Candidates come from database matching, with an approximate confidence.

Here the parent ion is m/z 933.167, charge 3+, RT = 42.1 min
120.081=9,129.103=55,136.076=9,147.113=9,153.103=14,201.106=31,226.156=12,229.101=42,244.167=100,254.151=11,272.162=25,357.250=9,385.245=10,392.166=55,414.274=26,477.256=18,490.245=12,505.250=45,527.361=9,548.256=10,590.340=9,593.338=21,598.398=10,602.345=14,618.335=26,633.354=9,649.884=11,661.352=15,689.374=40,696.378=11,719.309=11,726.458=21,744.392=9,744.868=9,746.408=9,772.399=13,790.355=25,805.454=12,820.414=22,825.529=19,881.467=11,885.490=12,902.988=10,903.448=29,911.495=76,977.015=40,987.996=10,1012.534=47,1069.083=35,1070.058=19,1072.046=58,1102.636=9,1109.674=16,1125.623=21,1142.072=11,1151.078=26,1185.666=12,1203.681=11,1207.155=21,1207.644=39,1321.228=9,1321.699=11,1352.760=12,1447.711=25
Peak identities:
- y2, 244.167
- y17²⁺, 911.495
- a2, 129.103
- internal PMY, 392.166
- y19²⁺, 1012.534
- internal PMYL, 505.250
- internal PM, 229.101
- internal PMYLLA, 689.374
- y18²⁺, 977.015
- y20²⁺, 1069.083
- internal PM-CO, 201.106
- internal PMYLL, 618.335
- y4, 414.274
- y22²⁺, 1207.155
- y21²⁺, 1125.623
- y7, 726.458
- y8, 825.529
- y11, 1109.674
- a3, 226.156
- y13, 1352.760
- y15²⁺, 805.454
- b3, 254.151
- y17-NH3²⁺, 902.988
- b5, 548.256
- y6, 598.398
- y3, 357.250
- y5, 527.361
- Y immonium, 136.076
- y1, 147.113
Peptide: GVPMYLLAMPDEKNEGNLVQAIGIPK, probability 0.99
Modifications: none; Theoretical neutral mass: 2796.4554 Da; Backbone bonds with an ion: 18 of 25; Protein match: Cytochrome d ubiquinol oxidase, subunit I (cydA, Q726A2); Organism: Nitratidesulfovibrio vulgaris; Order not shown by the fragments: G1-P3, P10-D11, E12-K13, N14-E15, G16-L18

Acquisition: The study covers Nitratidesulfovibrio vulgaris str. Hildenborough and Methanococcus maripaludis S2. Sample details: material: whole cells; medium: CCMA medium, anaerobic, 37 °C; time: stationary phase. enzyme=trypsin. Spectra were recorded on Orbitrap Exploris 480 using HCD fragmentation.